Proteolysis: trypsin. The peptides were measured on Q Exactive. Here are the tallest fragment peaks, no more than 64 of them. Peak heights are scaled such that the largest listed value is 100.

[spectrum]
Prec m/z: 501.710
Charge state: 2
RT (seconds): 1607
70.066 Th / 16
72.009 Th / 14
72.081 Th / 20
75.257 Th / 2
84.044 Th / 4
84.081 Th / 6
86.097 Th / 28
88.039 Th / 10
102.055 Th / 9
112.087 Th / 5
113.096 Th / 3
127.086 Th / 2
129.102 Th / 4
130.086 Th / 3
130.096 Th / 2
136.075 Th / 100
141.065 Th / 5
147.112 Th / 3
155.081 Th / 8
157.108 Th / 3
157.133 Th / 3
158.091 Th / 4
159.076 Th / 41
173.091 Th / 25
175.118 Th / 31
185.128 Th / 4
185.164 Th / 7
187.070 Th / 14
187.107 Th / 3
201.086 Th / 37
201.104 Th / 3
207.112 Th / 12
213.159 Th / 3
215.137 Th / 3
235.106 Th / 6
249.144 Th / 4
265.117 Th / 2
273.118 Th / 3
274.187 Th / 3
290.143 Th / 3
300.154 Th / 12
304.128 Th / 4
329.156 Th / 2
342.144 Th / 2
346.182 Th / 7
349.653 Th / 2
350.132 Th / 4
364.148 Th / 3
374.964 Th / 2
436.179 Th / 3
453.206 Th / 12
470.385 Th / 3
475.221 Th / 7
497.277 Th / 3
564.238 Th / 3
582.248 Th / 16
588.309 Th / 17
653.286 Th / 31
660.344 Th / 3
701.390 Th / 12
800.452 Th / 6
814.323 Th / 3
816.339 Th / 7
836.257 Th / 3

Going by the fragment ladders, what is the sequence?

The precursor at m/z 501.710, charge 2+, has a neutral mass of 1001.405 Da.

Take water plus a proton (19.018) as the start and read the y series from the C-terminus:
y1 175.118: +156.100 = R
y2 290.143: +115.025 = D
y3 453.206: +163.063 = Y
y4 582.248: +129.042 = E
y5 653.286: +71.038 = A
y6 816.339: +163.053 = Y
Step from the last y ion to MH+: 186.07 = possibly W, or A + D, or E + G

b series, read from the N-terminus, beginning at a proton (1.007):
b? 187.070: +186.063 = possibly W, or A + D, or E + G
b? 350.132: +163.062 = Y

From these steps alone: [186.063]YAEYDR.

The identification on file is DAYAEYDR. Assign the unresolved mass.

186.063 = DA (calculated 186.064)
Peptide mass: 1001.409 Da (calculated).

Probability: 99%
What each peak is: 136.075: Imm-Y, 159.076: a2, 201.086: internal-AE, 653.286: y5, 175.118: y1, 173.091: internal-AE-28, 582.248: y4, 187.070: b2, 207.112: internal-AY-28, 453.206: y3, 88.039: a1, 102.055: Imm-E, 816.339: y6, 235.106: internal-AY, 112.087: Imm-R-17, 158.091: y1-17, 84.044: Imm-E-18, 350.132: b3, 290.143: y2, 564.238: y4-18, 364.148: internal-YAE, 273.118: y2-17, 157.108: y1-18, 436.179: y3-17